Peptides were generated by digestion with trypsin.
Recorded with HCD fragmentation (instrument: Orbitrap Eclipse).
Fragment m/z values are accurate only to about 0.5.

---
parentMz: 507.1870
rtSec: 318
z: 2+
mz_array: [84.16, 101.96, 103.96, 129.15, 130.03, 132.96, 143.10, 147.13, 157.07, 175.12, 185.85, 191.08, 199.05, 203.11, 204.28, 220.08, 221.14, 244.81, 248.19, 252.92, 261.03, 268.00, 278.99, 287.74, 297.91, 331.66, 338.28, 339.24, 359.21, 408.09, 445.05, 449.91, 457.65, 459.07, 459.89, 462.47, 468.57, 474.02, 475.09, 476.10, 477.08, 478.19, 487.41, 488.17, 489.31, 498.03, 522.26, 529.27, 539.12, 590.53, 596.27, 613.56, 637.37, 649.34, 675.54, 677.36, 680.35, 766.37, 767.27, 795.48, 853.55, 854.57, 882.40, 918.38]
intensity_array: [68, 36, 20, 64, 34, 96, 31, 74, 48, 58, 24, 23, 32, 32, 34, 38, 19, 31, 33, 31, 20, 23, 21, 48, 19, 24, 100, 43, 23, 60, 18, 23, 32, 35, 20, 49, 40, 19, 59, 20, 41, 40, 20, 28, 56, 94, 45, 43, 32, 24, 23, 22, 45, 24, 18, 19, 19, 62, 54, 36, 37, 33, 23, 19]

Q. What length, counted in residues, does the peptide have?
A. A total of 8 residues.

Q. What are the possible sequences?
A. C(+57.02)SEDNC(+57.02)TK [high, 99%]

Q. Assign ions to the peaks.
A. [(129.15, "y1-H2O"), (132.96, "a1"), (147.13, "y1"), (220.08, "a2"), (248.19, "y2 or b2"), (359.21, "b3-H2O"), (408.09, "y3"), (498.03, "prec-H2O++"), (522.26, "y4"), (637.37, "y5"), (766.37, "y6"), (853.55, "y7")]

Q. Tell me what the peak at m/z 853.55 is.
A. The peak at m/z 853.55 is assigned to y7, which represents the last 7 residues (SEDNCTK), charge 1+.

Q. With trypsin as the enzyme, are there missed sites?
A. No missed sites.

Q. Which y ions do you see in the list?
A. y1, y3, y4, y5, y6 and y7.

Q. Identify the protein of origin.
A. Zinc finger protein 143 (ZNF143, P52747), residues 299 to 306.